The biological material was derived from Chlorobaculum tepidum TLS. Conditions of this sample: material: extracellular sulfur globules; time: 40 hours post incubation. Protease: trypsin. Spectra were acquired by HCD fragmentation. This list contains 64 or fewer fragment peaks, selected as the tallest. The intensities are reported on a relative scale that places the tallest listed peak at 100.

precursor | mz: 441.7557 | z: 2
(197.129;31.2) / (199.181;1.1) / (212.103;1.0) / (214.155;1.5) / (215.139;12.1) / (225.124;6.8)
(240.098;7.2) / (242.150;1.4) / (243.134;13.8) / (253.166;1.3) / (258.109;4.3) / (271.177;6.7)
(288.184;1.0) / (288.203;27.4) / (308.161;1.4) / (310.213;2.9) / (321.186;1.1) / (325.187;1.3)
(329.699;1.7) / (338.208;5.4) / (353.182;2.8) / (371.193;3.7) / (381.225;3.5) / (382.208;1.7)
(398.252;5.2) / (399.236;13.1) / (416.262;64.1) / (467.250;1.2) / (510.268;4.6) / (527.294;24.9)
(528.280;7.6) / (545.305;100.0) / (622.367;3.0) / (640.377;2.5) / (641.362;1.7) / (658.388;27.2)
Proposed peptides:
* [Gln->pyro-Glu]-QLLEQLR | high, 99%
Molecular formula: C39H67N11O12 | Intensity explained: 95% | Bond coverage: 4 of 6 | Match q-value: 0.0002 | Source protein: Outer membrane lipoprotein Blc (CT1096, Q8KDF4) | Residues: 140-146 | Order not fixed by the main ion series: Q1-L2, L6-R7
Assignments:
  197.13 a2
  214.16 int. QL-28
  215.14 int. LE-28
  225.12 b2
  240.10 int. EQ-18
  242.15 int. QL
  243.13 int. LE
  258.11 int. EQ
  271.18 y2-17
  288.20 y2
  310.21 a3
  329.70 y5(2+)
  338.21 b3
  353.18 int. LEQ-18
  371.19 int. LEQ
  398.25 y3-18
  399.24 y3-17
  416.26 y3
  467.25 b4
  527.29 y4-18
  528.28 y4-17
  545.31 y4
  640.38 y5-18
  641.36 y5-17
  658.39 y5